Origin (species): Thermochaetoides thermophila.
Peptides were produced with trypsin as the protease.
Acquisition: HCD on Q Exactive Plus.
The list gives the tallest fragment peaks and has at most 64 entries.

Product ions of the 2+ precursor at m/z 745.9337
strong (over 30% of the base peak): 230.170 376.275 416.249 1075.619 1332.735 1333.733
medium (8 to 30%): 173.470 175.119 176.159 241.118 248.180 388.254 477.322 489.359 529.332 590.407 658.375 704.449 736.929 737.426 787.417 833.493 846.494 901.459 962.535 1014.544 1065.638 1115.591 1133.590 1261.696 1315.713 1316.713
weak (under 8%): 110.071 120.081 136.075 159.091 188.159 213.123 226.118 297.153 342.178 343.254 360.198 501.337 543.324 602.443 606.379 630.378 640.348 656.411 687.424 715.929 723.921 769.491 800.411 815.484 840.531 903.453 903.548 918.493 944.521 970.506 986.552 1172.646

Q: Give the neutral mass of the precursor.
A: The neutral mass is 1489.853 Da, from (m/z − 1.00728) × 2.

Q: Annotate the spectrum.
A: 159.091 is imm(W) | 230.170 is tag ion | 376.275 is y(1) | 388.254 is a(1) | 416.249 is b(1) | 477.322 is y(2) | 501.337 is a(2) | 529.332 is b(2) | 590.407 is y(3) | 630.378 is a(3) | 658.375 is b(3) | 687.424 is y(4)-NH3 | 704.449 is y(4) | 736.929 is parent-H2O^2+ | 737.426 is parent-NH3^2+ | 787.417 is b(4) | 815.484 is y(5)-H2O | 833.493 is y(5) | 901.459 is b(5) | 944.521 is y(6)-H2O | 962.535 is y(6) | 986.552 is a(6) | 1014.544 is b(6) | 1075.619 is y(7) | 1115.591 is b(7)

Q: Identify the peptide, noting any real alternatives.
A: [TMT6plex]-WLEENLTK[TMT6plex]
Reliability: almost certain, 99%
Also possible: -

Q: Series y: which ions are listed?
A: y1, y2, y3, y4, y5, y6 and y7.

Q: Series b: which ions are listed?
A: b1, b2, b3, b4, b5, b6 and b7.